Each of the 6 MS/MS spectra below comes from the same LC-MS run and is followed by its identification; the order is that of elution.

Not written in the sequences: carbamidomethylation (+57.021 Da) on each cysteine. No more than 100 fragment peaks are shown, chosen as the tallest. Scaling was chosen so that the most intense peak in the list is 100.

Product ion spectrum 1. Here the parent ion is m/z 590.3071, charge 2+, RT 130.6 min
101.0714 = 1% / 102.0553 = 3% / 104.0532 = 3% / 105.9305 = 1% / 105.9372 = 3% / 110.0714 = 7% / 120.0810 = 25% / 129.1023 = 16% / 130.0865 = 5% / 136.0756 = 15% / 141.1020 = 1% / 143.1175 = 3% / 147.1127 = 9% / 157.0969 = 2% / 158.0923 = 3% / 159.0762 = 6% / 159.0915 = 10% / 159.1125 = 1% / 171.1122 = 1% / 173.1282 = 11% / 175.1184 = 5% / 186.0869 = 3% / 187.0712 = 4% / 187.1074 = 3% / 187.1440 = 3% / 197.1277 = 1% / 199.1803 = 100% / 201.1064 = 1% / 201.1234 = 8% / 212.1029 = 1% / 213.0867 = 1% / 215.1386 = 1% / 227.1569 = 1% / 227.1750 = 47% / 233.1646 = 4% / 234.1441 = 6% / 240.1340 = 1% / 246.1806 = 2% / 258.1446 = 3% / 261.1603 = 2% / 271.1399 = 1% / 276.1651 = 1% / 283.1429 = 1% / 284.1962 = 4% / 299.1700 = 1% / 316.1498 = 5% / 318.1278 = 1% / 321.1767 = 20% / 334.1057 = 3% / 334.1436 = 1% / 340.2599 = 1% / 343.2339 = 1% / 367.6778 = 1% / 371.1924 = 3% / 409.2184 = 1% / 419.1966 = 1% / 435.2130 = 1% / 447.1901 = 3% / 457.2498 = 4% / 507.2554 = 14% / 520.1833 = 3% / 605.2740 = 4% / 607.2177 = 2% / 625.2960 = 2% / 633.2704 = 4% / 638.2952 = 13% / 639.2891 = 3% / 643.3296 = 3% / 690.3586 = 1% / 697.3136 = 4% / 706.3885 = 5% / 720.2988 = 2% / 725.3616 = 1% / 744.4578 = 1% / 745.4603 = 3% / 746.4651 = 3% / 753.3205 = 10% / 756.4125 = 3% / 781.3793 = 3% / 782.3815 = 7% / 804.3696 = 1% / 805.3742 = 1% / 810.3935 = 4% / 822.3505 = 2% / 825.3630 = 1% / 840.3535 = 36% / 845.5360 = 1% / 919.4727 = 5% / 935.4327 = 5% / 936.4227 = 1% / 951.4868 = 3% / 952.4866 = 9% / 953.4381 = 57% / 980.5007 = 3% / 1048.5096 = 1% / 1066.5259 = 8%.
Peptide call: LLLSDMWSSK
Confidence: 0.99
Formula: C53H86N12O16S
Backbone bonds with an ion: 9 of 9
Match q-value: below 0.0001
Source protein: Plakophilin-1 (PKP1, Q13835)
Location: 706-715
Organism: Homo sapiens
Precursor neutral mass: 1178.600 Da
Residues the ladder does not order: none
Labelled peaks:
- 199.18: a2+
- 953.44: y8+
- 227.18: b2+
- 840.35: y7+
- 321.18: y3+
- 129.10: y1-H2O+
- 507.26: y4+
- 638.30: y5+
- 173.13: int LS-CO
- 159.09: W immonium
- 753.32: y6+
- 147.11: y1+
- 1066.53: y9+
- 201.12: int LS
- 234.14: y2+
- 316.15: int LSD
- 130.09: y1-NH3+
- 935.43: y8-H2O+
- 104.05: M immonium
- 520.18: int SDMW
- 334.11: int SDM
- 447.19: int LSDM
- 822.35: y7-H2O+
- 318.13: int MW
- 340.26: b3+
- 1048.51: y9-H2O+

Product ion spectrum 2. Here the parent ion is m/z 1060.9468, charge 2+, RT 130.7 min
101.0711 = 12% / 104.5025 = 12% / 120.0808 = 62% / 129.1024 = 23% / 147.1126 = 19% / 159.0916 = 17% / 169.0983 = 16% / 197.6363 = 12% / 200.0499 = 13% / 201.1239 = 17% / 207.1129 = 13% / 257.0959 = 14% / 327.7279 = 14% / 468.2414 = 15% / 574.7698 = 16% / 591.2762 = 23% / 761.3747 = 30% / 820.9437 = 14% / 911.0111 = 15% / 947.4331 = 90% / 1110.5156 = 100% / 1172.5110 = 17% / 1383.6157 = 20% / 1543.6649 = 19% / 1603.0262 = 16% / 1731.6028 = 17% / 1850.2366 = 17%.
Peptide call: FSLDDCSWYGEGINSNEK
Confidence: 0.90
Formula: C91H129N23O34S
Backbone bonds with an ion: 7 of 17
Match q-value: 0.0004
Source protein: Keratin, type I cytoskeletal 39 (KRT39, Q6A163)
Location: 80-97
Organism: Homo sapiens
Precursor neutral mass: 2119.879 Da
Residues the ladder does not order: F1-D5, S7-W8, G10-E11, G12-I13, N14-E17
Labelled peaks:
- 1110.52: y10+
- 947.43: y9+
- 120.08: F immonium
- 761.37: y7+
- 591.28: y5+
- 129.10: y1-H2O+
- 1383.62: y12+
- 1543.66: y13+
- 147.11: y1+
- 159.09: W immonium
- 201.12: int SL
- 207.11: a2+

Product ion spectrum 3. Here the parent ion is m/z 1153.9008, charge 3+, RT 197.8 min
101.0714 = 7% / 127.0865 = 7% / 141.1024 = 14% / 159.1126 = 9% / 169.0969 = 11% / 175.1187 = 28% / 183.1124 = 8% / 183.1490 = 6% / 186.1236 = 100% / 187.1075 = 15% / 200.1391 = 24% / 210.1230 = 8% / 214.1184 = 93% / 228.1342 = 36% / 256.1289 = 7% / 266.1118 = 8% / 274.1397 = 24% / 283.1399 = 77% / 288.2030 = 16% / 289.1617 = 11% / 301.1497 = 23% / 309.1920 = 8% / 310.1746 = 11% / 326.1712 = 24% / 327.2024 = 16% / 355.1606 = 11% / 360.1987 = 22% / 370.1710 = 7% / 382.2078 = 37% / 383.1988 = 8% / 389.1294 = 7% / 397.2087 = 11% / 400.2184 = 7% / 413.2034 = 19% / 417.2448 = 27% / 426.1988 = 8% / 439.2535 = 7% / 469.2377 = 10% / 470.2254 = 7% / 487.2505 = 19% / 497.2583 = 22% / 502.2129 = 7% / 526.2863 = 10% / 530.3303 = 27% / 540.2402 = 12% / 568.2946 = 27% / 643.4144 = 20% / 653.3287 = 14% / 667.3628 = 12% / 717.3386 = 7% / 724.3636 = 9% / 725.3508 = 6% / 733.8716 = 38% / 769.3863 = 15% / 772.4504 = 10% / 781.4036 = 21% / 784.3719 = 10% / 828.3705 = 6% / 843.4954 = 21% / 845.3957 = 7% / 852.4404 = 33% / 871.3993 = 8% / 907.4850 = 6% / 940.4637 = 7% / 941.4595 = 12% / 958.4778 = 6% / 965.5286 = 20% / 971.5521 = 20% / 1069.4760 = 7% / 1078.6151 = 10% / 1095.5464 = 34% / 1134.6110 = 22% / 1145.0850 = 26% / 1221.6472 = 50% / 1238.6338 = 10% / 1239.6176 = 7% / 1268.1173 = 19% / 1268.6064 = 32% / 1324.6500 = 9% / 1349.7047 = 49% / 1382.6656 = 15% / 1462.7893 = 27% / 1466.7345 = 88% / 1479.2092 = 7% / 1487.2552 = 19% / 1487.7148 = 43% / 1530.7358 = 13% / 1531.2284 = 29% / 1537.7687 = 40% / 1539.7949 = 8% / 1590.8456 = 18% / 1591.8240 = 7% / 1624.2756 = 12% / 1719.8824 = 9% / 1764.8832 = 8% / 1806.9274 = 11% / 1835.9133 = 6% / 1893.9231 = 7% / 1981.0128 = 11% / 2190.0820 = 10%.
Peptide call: NVSVSPIDIGCQPGAEANIAPMCLLANVAHANR
Confidence: 0.99
Formula: C145H239N45O47S3
Backbone bonds with an ion: 22 of 32
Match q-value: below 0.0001
Source protein: Keratin, type I cuticular Ha8 (KRT38, O76015)
Location: 22-54
Organism: Homo sapiens
Precursor neutral mass: 3458.681 Da
Residues the ladder does not order: N1-V2, P6-D8, G10-Q12, P13-E16, N18-I19, P21-M22
Labelled peaks:
- 186.12: a2+
- 214.12: b2+
- 1466.73: y13+
- 283.14: b3-H2O+
- 1537.77: y14+
- 733.87: y13++
- 382.21: b4-H2O+
- 228.13: int NI
- 1095.55: y21++
- 852.44: y8+
- 1531.23: y29++ M+1
- 175.12: y1+
- 568.29: y5+
- 200.14: int NI-CO
- 326.17: int PID
- 274.14: int SVS
- 301.15: b3+
- 497.26: y4+
- 360.20: y3+
- 781.40: y7+
- 965.53: y9+
- 413.20: int SPID
- 1268.12: y24++
- 487.25: b5+
- 769.39: y14++
- 187.11: int VS
- 141.10: int AP-CO
- 1530.74: y29++
- 540.24: int PGAEAN
- 667.36: y6+
- 355.16: int PGAE
- 169.10: int AP
- 289.16: y2+
- 1078.62: y10+
- 469.24: b5-H2O+
- 1238.63: y11+
- 2190.08: y21+
- 1324.65: y25++
- 159.11: int VS-CO
- 426.20: int PGAEA
- 1764.88: y16+
- 101.07: Q immonium
- 502.21: int PMCL
- 439.25: int PIDI
- 389.13: int PMC
- 400.22: b4+
- 256.13: int SVS-H2O
- 470.23: b5-NH3+
- 907.49: b9-H2O+
- 1835.91: y17+
- 725.35: y13-NH3++

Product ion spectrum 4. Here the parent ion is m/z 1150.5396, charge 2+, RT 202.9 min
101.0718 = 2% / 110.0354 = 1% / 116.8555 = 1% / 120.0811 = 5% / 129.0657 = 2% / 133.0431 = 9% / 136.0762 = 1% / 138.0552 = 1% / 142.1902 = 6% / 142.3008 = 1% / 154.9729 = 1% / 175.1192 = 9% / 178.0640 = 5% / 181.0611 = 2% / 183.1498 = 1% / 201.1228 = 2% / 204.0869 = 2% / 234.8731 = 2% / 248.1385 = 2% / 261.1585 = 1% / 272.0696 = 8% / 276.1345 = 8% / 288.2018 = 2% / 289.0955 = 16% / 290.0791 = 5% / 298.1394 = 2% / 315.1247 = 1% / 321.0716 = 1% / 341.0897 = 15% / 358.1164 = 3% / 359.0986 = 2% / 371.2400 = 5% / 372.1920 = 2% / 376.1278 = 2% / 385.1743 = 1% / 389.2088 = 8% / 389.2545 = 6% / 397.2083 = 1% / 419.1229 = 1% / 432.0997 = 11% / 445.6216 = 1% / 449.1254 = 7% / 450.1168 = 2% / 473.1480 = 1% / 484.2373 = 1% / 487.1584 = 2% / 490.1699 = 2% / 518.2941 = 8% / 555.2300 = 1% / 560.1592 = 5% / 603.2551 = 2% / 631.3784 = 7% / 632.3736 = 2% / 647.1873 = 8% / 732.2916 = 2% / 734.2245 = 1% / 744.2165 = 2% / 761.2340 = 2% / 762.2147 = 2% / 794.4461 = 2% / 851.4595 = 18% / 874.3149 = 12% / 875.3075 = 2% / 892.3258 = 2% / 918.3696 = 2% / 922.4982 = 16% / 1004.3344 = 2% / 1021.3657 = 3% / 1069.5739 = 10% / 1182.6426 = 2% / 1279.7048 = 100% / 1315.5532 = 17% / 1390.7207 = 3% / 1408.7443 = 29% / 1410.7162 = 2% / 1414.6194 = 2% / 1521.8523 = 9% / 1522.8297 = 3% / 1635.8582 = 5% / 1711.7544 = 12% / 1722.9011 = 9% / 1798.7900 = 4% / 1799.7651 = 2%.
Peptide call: ECCQSNLEPLFAGYIETLR
Confidence: 0.99
Formula: C99H154N26O33S2
Backbone bonds with an ion: 17 of 18
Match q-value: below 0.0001
Source protein: Keratin, type II cuticular Hb3 (KRT83, P78385)
Location: 150-168
Organism: Homo sapiens
Precursor neutral mass: 2299.065 Da
Residues the ladder does not order: E1-C2
Labelled peaks:
- 1279.70: y11+
- 1408.74: y12+
- 851.46: y7+
- 922.50: y8+
- 289.10: int CQ
- 874.31: b7-H2O+
- 432.10: b3-H2O+
- 1069.57: y9+
- 175.12: y1+
- 133.04: C(cam) immonium
- 1521.85: y13+
- 1722.90: y15+
- 518.29: y4+
- 276.13: int FAG
- 647.19: b5-H2O+
- 272.07: b2-H2O+
- 449.13: int CCQ
- 631.38: y5+
- 389.25: y3+
- 1635.86: y14+
- 120.08: F immonium
- 560.16: b4-H2O+
- 371.24: y3-H2O+
- 290.08: b2+
- 358.12: int CQS-H2O
- 1021.37: b8+
- 1390.72: y12-H2O+
- 129.07: int AG
- 875.31: b7-NH3+
- 794.45: y6+
- 1182.64: y10+
- 762.21: b6-NH3+
- 450.12: b3+
- 376.13: int CQS
- 761.23: b6-H2O+
- 288.20: y2+
- 490.17: int CQSN
- 892.33: b7+
- 101.07: Q immonium
- 1004.33: b8-NH3+
- 136.08: Y immonium
- 261.16: int LF

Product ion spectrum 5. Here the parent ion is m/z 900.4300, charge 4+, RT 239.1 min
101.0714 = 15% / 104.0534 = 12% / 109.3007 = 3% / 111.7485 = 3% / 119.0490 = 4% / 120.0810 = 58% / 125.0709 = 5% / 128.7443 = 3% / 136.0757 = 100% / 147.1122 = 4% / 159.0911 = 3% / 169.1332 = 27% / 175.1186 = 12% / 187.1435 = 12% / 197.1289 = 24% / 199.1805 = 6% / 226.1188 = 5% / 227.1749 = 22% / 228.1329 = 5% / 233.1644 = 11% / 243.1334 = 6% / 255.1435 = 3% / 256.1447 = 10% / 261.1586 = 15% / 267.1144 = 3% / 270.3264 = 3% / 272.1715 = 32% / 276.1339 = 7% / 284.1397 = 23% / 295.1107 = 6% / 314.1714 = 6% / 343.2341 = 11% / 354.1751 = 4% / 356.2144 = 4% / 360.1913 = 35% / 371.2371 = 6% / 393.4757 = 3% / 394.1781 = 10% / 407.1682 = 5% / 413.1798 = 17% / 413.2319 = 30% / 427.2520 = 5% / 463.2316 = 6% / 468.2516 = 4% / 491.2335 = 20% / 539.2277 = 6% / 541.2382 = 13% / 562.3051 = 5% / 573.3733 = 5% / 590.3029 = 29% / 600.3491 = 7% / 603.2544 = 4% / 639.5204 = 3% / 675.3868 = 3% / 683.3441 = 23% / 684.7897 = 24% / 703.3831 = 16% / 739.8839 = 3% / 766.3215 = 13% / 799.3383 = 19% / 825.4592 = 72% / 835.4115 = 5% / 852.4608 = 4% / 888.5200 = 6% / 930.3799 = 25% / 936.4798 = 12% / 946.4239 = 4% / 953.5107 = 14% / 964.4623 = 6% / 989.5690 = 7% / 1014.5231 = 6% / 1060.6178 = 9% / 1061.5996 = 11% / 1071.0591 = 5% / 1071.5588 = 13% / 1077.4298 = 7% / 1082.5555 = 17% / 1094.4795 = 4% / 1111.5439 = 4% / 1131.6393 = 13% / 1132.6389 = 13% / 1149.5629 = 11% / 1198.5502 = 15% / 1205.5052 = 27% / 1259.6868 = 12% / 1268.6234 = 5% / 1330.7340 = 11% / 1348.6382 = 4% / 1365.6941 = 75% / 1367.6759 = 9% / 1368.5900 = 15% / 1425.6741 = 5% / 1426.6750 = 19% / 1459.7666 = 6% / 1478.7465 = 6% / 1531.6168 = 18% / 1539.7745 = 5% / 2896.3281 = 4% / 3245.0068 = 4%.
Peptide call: MPQEQGQMFQYYPVYMVLPWEQPQQTVPR
Confidence: 0.98
Formula: C165H240N40O45S3
Backbone bonds with an ion: 17 of 28
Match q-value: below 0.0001
Source protein: Odontogenic ameloblast-associated protein (ODAM, A1E959)
Location: 135-163
Organism: Homo sapiens
Precursor neutral mass: 3597.691 Da
Residues the ladder does not order: M1-Q7, P13-V14, Y15-V17, P23-Q24, Q25-T26
Labelled peaks:
- 136.08: Y immonium
- 1365.69: y11+
- 825.46: y7+
- 120.08: F immonium
- 360.19: int YPV
- 272.17: y2+
- 413.23: y7++
- 590.30: int PVYMV
- 169.13: int PV-CO
- 1205.51: b10+
- 930.38: b8+
- 197.13: int PV
- 284.14: int PW
- 683.34: y11++
- 491.23: int PVYM
- 799.34: b7+
- 1531.62: b12+
- 1082.56: y9+
- 413.18: int PWE
- 703.38: int PVYMVL
- 1368.59: b11+
- 101.07: Q immonium
- 953.51: y8+
- 541.24: int PWEQ
- 104.05: M immonium
- 175.12: y1+
- 936.48: y15++
- 256.14: int PW-CO
- 394.18: int VYM
- 600.35: y5+
- 1077.43: b9+
- 276.13: int FQ
- 295.11: int YM
- 1478.75: y12+
- 371.24: y3+
- 226.12: int PQ
- 228.13: y4-NH3++
- 1268.62: y10+
- 468.25: y8-H2O++
- 1348.64: y11-NH3+
- 354.18: int QPQ
- 739.88: y12++
- 267.11: int YM-CO
- 255.14: y2-NH3+
- 159.09: W immonium

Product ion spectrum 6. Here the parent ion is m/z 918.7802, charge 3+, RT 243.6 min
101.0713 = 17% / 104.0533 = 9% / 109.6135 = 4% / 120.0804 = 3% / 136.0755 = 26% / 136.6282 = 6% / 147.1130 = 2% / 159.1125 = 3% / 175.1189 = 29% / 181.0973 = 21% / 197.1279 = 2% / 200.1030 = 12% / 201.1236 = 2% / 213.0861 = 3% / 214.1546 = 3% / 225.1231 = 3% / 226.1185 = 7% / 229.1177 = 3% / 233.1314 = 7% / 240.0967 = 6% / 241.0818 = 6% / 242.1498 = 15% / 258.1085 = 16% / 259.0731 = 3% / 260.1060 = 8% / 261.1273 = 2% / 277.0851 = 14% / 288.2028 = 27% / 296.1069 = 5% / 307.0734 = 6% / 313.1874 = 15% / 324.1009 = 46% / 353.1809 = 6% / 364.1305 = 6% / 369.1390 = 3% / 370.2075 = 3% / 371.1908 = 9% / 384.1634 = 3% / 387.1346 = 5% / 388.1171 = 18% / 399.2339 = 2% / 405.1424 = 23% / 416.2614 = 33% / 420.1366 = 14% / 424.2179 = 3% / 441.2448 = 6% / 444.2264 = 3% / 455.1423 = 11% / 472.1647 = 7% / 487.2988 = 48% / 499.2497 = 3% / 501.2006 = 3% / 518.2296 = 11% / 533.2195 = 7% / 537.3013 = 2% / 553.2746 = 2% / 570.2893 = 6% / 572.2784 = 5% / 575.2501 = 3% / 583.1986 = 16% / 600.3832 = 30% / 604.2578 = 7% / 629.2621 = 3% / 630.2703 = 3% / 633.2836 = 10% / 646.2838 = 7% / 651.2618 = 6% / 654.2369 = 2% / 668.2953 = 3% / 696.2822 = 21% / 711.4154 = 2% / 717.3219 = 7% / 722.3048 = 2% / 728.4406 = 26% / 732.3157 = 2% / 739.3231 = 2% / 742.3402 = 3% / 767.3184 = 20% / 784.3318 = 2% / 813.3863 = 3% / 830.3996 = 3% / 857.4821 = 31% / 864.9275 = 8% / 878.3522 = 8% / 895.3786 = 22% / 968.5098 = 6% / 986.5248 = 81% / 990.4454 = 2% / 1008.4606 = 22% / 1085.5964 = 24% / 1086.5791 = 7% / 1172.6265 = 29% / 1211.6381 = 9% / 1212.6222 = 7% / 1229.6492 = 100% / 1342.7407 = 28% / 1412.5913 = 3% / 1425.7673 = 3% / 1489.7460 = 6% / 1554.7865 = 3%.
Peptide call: YCMQLAQIQEM(+15.99)IGSVEEQLAQLR
Confidence: 0.99
Formula: C116H192N32O39S3
Backbone bonds with an ion: 19 of 22
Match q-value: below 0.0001
Source protein: Keratin, type I cytoskeletal 14 (KRT14, P02533)
Location: 366-388
Organism: Homo sapiens
Precursor neutral mass: 2753.319 Da
Residues the ladder does not order: Y1-C2, Q9-M11
Labelled peaks:
- 1229.65: y11+
- 986.52: y8+
- 487.30: y4+
- 324.10: b2+
- 416.26: y3+
- 857.48: y7+
- 600.38: y5+
- 1172.63: y10+
- 175.12: y1+
- 1342.74: y12+
- 288.20: y2+
- 728.44: y6+
- 136.08: Y immonium
- 1085.60: y9+
- 405.14: int QEM(+15.99)
- 1008.46: b8+
- 895.38: b7+
- 696.28: b5+
- 767.32: b6+
- 101.07: Q immonium
- 258.11: int QE
- 583.20: b4+
- 242.15: int QL
- 313.19: int QLA
- 420.14: int CMQ
- 277.09: int EM(+15.99)
- 200.10: int AQ
- 518.23: int IQEM(+15.99)
- 455.14: b3+
- 1211.64: y11-H2O+
- 104.05: M immonium
- 371.19: int IQE
- 878.35: b7-NH3+
- 260.11: int MQ
- 864.93: y15-H2O++
- 533.22: int CMQL
- 1212.62: y11-NH3+
- 233.13: int M(+15.99)I-CO
- 1086.58: y19++
- 968.51: y8-H2O+
- 441.24: int QLAQ
- 240.10: int QE-H2O
- 353.18: int IQE-H2O
- 387.13: int QEM(+15.99)-H2O
- 296.11: a2+
- 214.15: int QL-CO
- 370.21: int QIQ
- 229.12: int VE
- 259.07: int EM(+15.99)-H2O
- 1412.59: b11+
- 499.25: int QIQE
- 444.23: int MQLA
- 1425.77: y13-CH4SO+
- 711.42: y6-NH3+
- 739.32: a6+
- 261.13: int M(+15.99)I
- 990.45: b8-H2O+
- 399.23: y3-NH3+
- 201.12: int VE-CO

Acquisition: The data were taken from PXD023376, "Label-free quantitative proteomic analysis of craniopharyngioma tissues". Sample organism: Homo sapiens. Frozen tumor tissue digested with trypsin; label-free nanoLC-MS/MS on Ultimate 3000 RSLC with EASY-Spray C18 50 cm column coupled to Q Exactive Plus, data-dependent top-15 HCD acquisition. Sample details: material: tumor tissue; clinical group: adamantinomatous craniopharyngioma. Proteins were subjected to digestion with trypsin. Fragmentation: HCD; instrument: Q Exactive Plus.